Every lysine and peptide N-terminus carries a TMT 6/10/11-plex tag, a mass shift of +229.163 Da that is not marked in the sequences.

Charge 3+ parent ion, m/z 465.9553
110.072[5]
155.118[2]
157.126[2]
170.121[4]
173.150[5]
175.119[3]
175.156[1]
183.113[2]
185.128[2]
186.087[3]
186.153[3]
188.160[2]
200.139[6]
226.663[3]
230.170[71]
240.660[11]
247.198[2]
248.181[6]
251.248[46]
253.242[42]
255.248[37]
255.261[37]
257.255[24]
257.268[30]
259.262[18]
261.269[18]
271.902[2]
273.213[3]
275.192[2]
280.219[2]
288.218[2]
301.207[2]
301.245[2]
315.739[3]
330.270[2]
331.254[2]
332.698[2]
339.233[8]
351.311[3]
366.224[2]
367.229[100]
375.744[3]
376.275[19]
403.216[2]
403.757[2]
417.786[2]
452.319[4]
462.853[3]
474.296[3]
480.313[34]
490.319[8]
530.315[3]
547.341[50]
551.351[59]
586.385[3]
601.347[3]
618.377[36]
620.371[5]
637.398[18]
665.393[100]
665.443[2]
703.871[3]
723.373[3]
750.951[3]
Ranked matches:
* HIANIAGNK (medium)
* HIANLAGNK (very low)
Leucine and isoleucine cannot be told apart here.
Precursor neutral mass: 1394.844 Da
Assigned peaks (best match):
110.07 → Imm-H
185.13 → IA internal
186.09 → AN internal
230.17 → whole tag
240.66 → b2²⁺
339.23 → a1
367.23 → b1
376.28 → y1
452.32 → a2
480.31 → b2
490.32 → y2
530.32 → y3-NH3
547.34 → y3
551.35 → b3
601.35 → y4-NH3
618.38 → y4
637.40 → a4
665.39 → b4

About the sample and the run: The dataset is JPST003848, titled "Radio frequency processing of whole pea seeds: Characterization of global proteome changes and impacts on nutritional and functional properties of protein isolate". The sample under study is from Lathyrus oleraceus subsp. oleraceus. Sample conditions: material: seed protein isolate. The proteins underwent trypsin digestion. Instrument for these spectra: Q Exactive.